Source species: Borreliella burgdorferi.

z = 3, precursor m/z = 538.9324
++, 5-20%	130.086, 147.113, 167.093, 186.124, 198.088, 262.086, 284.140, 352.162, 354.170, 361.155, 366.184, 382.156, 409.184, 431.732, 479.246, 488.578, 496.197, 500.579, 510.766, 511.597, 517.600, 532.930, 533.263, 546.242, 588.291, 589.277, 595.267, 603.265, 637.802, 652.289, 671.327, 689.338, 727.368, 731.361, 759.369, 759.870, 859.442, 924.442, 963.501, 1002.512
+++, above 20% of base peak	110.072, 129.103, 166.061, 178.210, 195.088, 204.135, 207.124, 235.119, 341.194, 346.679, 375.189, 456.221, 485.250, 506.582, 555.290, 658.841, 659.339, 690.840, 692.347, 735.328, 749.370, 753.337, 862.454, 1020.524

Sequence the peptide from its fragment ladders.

The neutral mass is 1613.775 Da for the 3+ precursor at m/z 538.9324.

y ions read from the C-terminal end; the starting point is water plus a proton (19.018):
y1 147.113: +128.095 = K
y2 204.135: +57.022 = G
y3 341.194: +137.059 = H
y4 456.221: +115.027 = D
y5 555.290: +99.069 = V
y6 692.347: +137.057 = H
y7 749.370: +57.023 = G
y8 862.454: +113.084 = L/I
y9 963.501: +101.047 = T
y10 1020.524: +57.023 = G
Last y ion to whole peptide (MH+): 594.26 = unidentified residues

Stepping through the b ions from the N-terminus, beginning from a proton (1.007):
b2 235.119: +234.112 = a mass that would fit A + Y, or F + S, or H + P
b3 382.156: +147.037 = M(+15.99)
b4 496.197: +114.041 = N
b5 595.267: +99.070 = V
b6 652.289: +57.022 = G
b7 753.337: +101.048 = T

Together the steps give (234.112 Da)M[Oxidation]NVGTLGHVDHGK, with each open stretch written as its mass. L is written for L/I.

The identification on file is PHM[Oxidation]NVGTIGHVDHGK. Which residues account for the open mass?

PH weighs 234.112, for the gap of 234.112.
The peptide's calculated mass is 1613.773 Da.

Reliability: 99%
Annotated peaks: y1 = 147.113; y2 = 204.135; y3 = 341.194; y4 = 456.221; y5 = 555.290; y6 = 692.347; y6^2 = 346.679; y7 = 749.370; y7^2 = 375.189; y8 = 862.454; y8^2 = 431.732; y9 = 963.501; y10 = 1020.524; y10^2 = 510.766; y13^2 = 690.840; y14^2 = 759.369; y14^3 = 506.582; b2 = 235.119; b3 = 382.156; b4 = 496.197; b5 = 595.267; b6 = 652.289; b7 = 753.337; b12^2 = 637.802; y1-18 = 129.103; y1-17 = 130.086; y2-18 = 186.124; y7-18 = 731.361; y7-18^2 = 366.184; y10-18 = 1002.512; y13-64^2 = 658.841; y14-64^2 = 727.368; b6-64 = 588.291; b7-64 = 689.338; b7-18 = 735.328; b9-64 = 859.442; a2 = 207.124; p-64^3 = 517.600; p-18^3 = 532.930; p-17^3 = 533.263; int(GH-28) = 167.093; int(GH) = 195.088; int(M[Oxidation]N) = 262.086; int(HVD) = 352.162; int(M[Oxidation]NV) = 361.155; int(GHVD) = 409.184; immonium H = 110.072; y13-64^2 13C = 659.339; y14^2 13C = 759.870